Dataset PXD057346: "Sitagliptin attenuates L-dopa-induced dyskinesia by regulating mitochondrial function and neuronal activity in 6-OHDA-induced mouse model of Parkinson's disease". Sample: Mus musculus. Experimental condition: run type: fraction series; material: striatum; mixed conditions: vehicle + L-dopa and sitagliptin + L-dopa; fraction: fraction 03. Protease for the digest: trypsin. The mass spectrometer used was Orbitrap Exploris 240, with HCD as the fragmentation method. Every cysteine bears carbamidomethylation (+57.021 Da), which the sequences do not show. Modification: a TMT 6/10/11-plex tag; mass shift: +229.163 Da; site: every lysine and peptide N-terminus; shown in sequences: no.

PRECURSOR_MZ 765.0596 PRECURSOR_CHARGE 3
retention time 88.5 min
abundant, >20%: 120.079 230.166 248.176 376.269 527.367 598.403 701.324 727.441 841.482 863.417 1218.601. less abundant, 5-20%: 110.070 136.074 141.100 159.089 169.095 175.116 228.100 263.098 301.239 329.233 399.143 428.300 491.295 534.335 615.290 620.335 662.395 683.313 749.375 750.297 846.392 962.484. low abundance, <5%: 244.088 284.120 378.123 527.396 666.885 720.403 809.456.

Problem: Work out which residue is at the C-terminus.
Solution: K, that is, lysine.

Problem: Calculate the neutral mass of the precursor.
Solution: 2292.157 Da, from (m/z − 1.00728) × 3.

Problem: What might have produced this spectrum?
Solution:
  VVVAENFDDIVNEEDK (0.99)

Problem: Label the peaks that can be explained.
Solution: imm(F) (120.079), intact tag (230.166), internal EN (244.088), internal FD (263.098), a1 (301.239), b1 (329.233), y1 (376.269), internal FDD (378.123), b2 (428.300), y2 (491.295), b3 (527.367), b4 (598.403), y3 (620.335), b5 (727.441), y4 (749.375), b6 (841.482), y5-NH3 (846.392), y5 (863.417), y6 (962.484), b9 (1218.601)

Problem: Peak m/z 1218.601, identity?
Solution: For m/z 1218.601, the assignment is b9: the first 9 residues (VVVAENFDD), charge 1+.

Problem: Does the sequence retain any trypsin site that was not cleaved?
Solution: Zero.